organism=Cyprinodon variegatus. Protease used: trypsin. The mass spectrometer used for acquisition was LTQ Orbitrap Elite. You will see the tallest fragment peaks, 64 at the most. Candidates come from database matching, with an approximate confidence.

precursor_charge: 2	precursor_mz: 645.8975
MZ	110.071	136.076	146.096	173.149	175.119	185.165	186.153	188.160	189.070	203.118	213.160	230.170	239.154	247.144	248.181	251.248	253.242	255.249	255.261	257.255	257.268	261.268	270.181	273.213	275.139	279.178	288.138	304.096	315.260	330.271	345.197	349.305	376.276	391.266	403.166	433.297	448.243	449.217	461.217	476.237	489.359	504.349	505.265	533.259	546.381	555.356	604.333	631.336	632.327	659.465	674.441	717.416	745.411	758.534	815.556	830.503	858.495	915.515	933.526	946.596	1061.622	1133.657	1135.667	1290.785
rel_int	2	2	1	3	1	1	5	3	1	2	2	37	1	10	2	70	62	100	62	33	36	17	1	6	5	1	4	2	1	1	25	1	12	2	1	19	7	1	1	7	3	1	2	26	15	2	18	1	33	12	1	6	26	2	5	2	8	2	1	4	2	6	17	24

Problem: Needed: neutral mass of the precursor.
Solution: A neutral mass of 1289.780 Da follows from (m/z − 1.00728) × 2.

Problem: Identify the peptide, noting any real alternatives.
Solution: (tmt)-DMGVLIGK(tmt) (prob. 0.99)

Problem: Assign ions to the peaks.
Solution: 230.170 (cleaved tag), 270.181 (int. GVL), 288.138 (int. MGV), 345.197 (b1), 376.276 (y1), 433.297 (y2), 448.243 (a2), 476.237 (b2), 505.265 (a3), 533.259 (b3), 546.381 (y3), 604.333 (a4), 632.327 (b4), 659.465 (y4), 717.416 (a5), 745.411 (b5), 758.534 (y5), 815.556 (y6), 830.503 (a6), 858.495 (b6), 915.515 (b7), 946.596 (y7), 1290.785 (precursor)

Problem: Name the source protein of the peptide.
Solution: Alanine--glyoxylate aminotransferase 2, mitochondrial (A0A3Q2D6X2), residues 471 to 478.

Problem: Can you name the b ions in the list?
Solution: b1, b2, b3, b4, b5, b6 and b7.